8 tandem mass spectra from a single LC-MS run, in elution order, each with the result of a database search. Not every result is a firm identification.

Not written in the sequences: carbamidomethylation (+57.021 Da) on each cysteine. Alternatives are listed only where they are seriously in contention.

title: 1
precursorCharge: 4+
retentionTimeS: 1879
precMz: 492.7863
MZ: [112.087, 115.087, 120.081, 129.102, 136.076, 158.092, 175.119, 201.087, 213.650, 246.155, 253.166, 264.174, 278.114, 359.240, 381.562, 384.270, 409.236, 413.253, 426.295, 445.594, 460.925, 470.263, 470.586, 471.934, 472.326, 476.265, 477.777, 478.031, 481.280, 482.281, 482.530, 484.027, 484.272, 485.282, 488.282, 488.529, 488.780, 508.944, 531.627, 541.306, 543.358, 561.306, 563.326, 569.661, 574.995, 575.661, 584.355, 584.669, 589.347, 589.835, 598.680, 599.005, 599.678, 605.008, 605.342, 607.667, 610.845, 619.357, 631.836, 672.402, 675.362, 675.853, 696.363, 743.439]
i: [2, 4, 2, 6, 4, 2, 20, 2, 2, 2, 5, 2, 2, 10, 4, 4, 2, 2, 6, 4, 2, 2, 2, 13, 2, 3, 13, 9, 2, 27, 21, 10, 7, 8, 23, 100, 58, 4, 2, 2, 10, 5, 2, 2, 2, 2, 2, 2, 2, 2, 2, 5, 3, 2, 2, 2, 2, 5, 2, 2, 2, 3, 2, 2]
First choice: LRREAAERSRAEALLAR
Est. probability: 0.99
Intensity explained: 61%
Fragment assignments: 488.529 is precursor-NH3++++; 488.780 is precursor-NH3++++ iso1; 488.282 is precursor-H2O++++; 175.119 is y1+; 471.934 is y13+++; 359.240 is y3+; 543.358 is y5+; 485.282 is y9-NH3++; 426.295 is b3+; 253.166 is b2-NH3+; 381.562 is y10+++; 574.995 is b15+++; 158.092 is y1-NH3+; 201.087 is internal EA; 563.326 is y10-NH3++; 213.650 is b3++; 472.326 is y4+; 112.087 is immonium R-NH3; 409.236 is b10+++; 672.402 is y6+; 598.680 is b16+++; 743.439 is y7+; 246.155 is y2+

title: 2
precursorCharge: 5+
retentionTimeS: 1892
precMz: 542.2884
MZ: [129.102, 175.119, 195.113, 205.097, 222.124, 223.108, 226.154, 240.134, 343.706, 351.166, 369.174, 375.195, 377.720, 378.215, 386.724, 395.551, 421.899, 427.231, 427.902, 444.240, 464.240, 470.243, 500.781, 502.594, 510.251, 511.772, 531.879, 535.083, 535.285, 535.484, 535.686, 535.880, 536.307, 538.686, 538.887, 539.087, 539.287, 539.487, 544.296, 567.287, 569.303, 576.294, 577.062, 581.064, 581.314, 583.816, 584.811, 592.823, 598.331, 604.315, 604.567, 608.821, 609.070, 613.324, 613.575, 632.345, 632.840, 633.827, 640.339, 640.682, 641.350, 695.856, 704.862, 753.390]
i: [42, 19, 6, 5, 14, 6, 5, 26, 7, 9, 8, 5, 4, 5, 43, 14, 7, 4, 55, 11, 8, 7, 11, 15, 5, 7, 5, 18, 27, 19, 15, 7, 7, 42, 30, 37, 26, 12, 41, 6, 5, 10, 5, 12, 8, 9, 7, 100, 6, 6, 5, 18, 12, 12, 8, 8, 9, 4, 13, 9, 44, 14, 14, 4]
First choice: EKEGSEKQRPKEPPSLDQLRAER
Est. probability: 0.90
Intensity explained: 63%
Fragment assignments: 592.823 is y10++; 427.902 is y11+++; 641.350 is y11++; 386.724 is y6++; 538.686 is precursor-H2O^5; 544.296 is y9++; 539.087 is precursor-NH3^5 iso1; 538.887 is precursor-NH3^5; 240.134 is b2-H2O+; 539.287 is precursor-NH3^5 iso2; 175.119 is y1+; 395.551 is y10+++; 704.862 is b12-H2O++; 640.339 is b11-H2O++; 539.487 is precursor-NH3^5 iso3; 444.240 is y7++; 500.781 is y8++; 576.294 is b10-H2O++; 632.840 is y11-NH3++; 640.682 is y16+++; 583.816 is y10-H2O++; 369.174 is b3-H2O+; 632.345 is y11-H2O++; 195.113 is internal PP; 226.154 is internal PK; 375.195 is y3+; 378.215 is y6-NH3++; 377.720 is y6-H2O++; 753.390 is b13-H2O++

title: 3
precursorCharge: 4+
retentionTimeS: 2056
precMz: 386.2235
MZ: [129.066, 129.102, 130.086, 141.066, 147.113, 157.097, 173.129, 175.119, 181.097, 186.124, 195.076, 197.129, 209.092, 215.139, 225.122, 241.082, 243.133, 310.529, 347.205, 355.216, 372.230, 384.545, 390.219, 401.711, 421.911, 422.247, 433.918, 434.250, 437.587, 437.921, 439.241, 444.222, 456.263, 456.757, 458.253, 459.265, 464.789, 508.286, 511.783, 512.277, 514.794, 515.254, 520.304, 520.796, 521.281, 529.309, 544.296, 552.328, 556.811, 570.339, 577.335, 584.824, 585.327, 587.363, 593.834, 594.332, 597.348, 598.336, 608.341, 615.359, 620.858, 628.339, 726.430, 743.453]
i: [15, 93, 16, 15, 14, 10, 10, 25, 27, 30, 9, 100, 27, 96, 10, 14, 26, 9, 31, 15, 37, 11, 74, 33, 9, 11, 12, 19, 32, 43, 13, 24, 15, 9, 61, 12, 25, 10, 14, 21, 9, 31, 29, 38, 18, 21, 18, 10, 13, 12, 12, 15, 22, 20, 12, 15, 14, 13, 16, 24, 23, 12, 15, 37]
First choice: ELLEEGKGVIRGNK
Est. probability: 0.99
Intensity explained: 37%
Fragment assignments: 215.139 is a2+; 129.102 is y1-H2O+; 520.796 is y10-NH3++; 372.230 is y7++; 743.453 is y7+; 520.304 is y10-H2O++; 243.133 is b2+; 464.789 is y9++; 585.327 is y11-H2O++ iso1; 529.309 is y10++; 587.363 is y5+; 130.086 is y1-NH3+; 584.824 is y11-H2O++; 594.332 is y11++ iso1; 726.430 is y7-NH3+; 147.113 is y1+; 570.339 is y5-NH3+; 593.834 is y11++; 433.918 is y12+++; 225.122 is b2-H2O+

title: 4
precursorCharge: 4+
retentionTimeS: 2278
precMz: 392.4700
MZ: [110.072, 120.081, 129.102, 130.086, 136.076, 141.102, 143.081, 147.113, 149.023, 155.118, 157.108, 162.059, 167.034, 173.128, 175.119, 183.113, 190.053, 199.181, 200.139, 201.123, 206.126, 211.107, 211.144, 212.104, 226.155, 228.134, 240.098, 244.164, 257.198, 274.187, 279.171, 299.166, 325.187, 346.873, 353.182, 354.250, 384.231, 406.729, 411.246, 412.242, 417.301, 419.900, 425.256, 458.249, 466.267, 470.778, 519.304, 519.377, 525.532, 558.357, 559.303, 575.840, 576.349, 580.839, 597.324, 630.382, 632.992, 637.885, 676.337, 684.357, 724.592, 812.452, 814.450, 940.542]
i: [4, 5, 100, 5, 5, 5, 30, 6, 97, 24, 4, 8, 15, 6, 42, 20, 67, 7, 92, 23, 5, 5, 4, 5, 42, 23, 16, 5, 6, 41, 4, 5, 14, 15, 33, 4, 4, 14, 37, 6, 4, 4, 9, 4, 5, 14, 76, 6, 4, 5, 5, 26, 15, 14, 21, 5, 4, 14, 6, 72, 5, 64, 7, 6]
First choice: [+42.0106]-M[+15.9949]NILPKKSWHVR
Est. probability: 0.99
Intensity explained: 59%
Fragment assignments: 200.139 is internal NI-CO; 519.304 is y8++; 684.357 is y5+; 190.053 is b1+; 812.452 is y6+; 175.119 is y1+; 226.155 is internal PK; 274.187 is y2+; 411.246 is y3+; 353.182 is b3-CH4SO+; 575.840 is y9++; 228.134 is internal NI; 597.324 is y4+; 240.098 is b2-CH4SO+; 406.729 is y6++; 470.778 is y7++; 162.059 is a1+; 940.542 is y7+; 257.198 is internal KK; 466.267 is b4-CH4SO+; 299.166 is y4++; 206.126 is y3++; 211.144 is internal LP; 110.072 is immonium H; 354.250 is internal PKK; 384.231 is y9+++; 157.108 is y1-H2O+

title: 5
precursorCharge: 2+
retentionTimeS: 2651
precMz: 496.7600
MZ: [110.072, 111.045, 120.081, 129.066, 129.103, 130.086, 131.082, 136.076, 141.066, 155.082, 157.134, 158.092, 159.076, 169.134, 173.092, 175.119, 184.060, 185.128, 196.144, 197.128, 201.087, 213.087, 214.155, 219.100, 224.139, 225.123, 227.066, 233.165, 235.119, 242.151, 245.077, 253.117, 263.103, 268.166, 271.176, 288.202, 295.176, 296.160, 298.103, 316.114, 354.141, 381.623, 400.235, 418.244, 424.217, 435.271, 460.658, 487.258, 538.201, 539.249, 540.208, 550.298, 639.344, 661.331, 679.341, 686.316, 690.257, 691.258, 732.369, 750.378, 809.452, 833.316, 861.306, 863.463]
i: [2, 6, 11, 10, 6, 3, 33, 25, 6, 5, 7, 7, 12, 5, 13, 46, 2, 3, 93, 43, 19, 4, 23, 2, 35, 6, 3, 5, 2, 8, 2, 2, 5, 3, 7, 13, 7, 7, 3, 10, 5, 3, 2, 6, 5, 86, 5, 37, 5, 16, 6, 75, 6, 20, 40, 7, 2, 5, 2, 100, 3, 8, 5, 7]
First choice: QLAEDFLR isolated at M+1
Est. probability: 0.90
Intensity explained: 66%
Fragment assignments: 750.378 is y6+; 435.271 is y3+; 550.298 is y4+; 175.119 is y1+; 679.341 is y5+; 487.258 is precursor-H2O++; 224.139 is b2-H2O+; 214.155 is a2+; 661.331 is y5-H2O+; 201.087 is internal AE; 539.249 is b5-H2O+; 173.092 is internal AE-CO; 288.202 is y2+; 120.081 is immonium F; 316.114 is internal AED; 242.151 is b2+; 863.463 is y7+; 296.160 is b3-NH3+; 271.176 is y2-NH3+; 157.134 is internal LA-CO; 686.316 is b6-H2O+; 295.176 is b3-H2O+; 158.092 is y1-NH3+; 225.123 is b2-NH3+; 418.244 is y3-NH3+; 424.217 is b4-H2O+; 263.103 is internal DF; 298.103 is internal AED-H2O; 227.066 is internal ED-H2O; 185.128 is internal LA; 732.369 is y6-H2O+; 245.077 is internal ED

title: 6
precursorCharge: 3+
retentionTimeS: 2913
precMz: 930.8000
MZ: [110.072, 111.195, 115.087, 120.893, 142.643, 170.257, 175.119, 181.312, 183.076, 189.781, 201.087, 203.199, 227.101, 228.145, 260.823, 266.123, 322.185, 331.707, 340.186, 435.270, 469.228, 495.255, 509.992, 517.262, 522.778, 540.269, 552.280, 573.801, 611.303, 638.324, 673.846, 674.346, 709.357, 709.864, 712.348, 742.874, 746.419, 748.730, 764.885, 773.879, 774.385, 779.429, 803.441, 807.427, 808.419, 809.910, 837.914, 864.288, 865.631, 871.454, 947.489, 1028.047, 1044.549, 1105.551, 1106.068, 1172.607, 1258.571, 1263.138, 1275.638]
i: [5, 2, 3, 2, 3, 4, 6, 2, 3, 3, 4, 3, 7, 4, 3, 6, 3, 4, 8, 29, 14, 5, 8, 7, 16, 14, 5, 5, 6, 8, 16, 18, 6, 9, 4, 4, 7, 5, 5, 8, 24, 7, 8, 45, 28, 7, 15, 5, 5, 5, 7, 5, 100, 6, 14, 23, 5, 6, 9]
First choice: ARHQNSLPELEAAEAGAPGSGPVDLFR isolated at M+1
Est. probability: 0.90
Intensity explained: 76%
Fragment assignments: 1044.549 is y10+; 807.427 is b7+; 435.270 is y3+; 774.385 is b14++ iso1; 1172.607 is y12+; 674.346 is b12++ iso1; 522.778 is y10++; 673.846 is b12++; 837.914 is b16++; 540.269 is internal PELEA; 469.228 is internal PELE; 1275.638 is b11+; 709.864 is b13++ iso1; 340.186 is internal LPE; 803.441 is y7+; 773.879 is b14++; 638.324 is b11++; 779.429 is a7+; 227.101 is internal PE; 947.489 is y9+; 517.262 is b9++; 746.419 is y6+; 266.123 is internal HQ; 611.303 is internal PELEAA; 709.357 is b13++; 175.119 is y1+; 573.801 is b10++; 764.885 is b14-H2O++; 110.072 is immonium H; 495.255 is internal PGSGPV; 228.145 is b2+; 201.087 is internal EA; 322.185 is y2+; 183.076 is internal EA-H2O

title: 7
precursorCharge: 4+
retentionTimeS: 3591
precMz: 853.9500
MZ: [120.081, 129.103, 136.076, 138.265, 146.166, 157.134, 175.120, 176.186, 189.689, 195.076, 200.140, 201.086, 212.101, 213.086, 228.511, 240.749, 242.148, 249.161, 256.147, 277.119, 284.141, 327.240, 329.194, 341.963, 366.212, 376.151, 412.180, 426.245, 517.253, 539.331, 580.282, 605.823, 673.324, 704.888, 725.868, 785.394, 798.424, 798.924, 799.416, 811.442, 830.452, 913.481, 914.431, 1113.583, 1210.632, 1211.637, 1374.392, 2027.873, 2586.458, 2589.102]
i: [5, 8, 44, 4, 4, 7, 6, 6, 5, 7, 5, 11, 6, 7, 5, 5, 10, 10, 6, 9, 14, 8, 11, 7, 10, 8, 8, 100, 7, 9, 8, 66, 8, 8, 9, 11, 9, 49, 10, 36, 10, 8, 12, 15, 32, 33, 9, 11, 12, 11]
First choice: QEKALGILTYLGQSAAEAQTQPPWYQLPPGR isolated at M+1
Est. probability: 0.60
Fragment assignments: 426.245 is y4+; 605.823 is y10++; 136.076 is immonium Y; 1211.637 is y10+ iso1; 1210.632 is y10+; 1113.583 is y9+; 284.141 is internal PW; 785.394 is internal PPWYQL; 201.086 is internal AE; 329.194 is y3+; 242.148 is internal QL; 830.452 is y7+; 539.331 is y5+; 175.120 is y1+; 256.147 is internal PW-CO; 200.140 is internal KA

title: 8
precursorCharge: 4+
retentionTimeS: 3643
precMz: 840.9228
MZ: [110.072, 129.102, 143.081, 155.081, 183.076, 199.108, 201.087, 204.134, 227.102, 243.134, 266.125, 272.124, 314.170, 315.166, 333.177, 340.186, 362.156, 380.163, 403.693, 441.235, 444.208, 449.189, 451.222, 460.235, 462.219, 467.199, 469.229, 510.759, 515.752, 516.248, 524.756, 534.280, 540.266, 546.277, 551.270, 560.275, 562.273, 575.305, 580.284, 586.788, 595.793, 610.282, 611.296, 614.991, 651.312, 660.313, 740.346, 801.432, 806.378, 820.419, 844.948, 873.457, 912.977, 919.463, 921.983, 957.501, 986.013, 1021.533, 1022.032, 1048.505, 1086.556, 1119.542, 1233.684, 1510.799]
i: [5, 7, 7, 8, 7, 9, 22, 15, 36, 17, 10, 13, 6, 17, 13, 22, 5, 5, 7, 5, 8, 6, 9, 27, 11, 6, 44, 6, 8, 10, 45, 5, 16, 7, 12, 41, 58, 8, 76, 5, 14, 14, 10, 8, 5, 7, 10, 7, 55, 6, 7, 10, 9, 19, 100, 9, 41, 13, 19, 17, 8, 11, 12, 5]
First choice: HQNSLPELEAAEAGAPGSGPVDLFRELLEEGK
Est. probability: 0.99
Intensity explained: 92%
Fragment assignments: 921.983 is y17++; 580.284 is b5+; 562.273 is b5-H2O+; 806.378 is b7+; 524.756 is b9++; 469.229 is internal PELE; 986.013 is y19++; 560.275 is b10++; 227.102 is internal PE; 460.235 is b8++; 201.087 is internal EA; 340.186 is internal LPE; 919.463 is b8+; 1022.032 is y20++ iso1; 315.166 is y3-H2O+; 1048.505 is b9+; 243.134 is internal EL; 540.266 is internal PELEA; 204.134 is y2+; 595.793 is b11++; 333.177 is y3+; 1021.533 is y20++; 272.124 is internal EAA; 551.270 is b10-H2O++; 1233.684 is y10+; 1119.542 is b10+; 462.219 is y4+; 266.125 is b2+; 516.248 is b9-NH3++; 873.457 is y16++; 912.977 is y17-H2O++; 199.108 is internal PE-CO; 957.501 is y18++; 575.305 is y5+; 155.081 is internal PG; 515.752 is b9-H2O++; 614.991 is y17+++; 444.208 is y4-H2O+; 143.081 is internal AA; 129.102 is y1-H2O+; 844.948 is y15++; 183.076 is internal EA-H2O; 660.313 is b12++; 801.432 is y14++; 403.693 is b7++; 449.189 is b4-H2O+; 314.170 is internal LEA; 467.199 is b4+; 110.072 is immonium H; 651.312 is b12-H2O++; 586.788 is b11-H2O++; 362.156 is b3-H2O+

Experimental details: Taxon: Homo sapiens. The proteins underwent trypsin digestion. Fragmentation = HCD.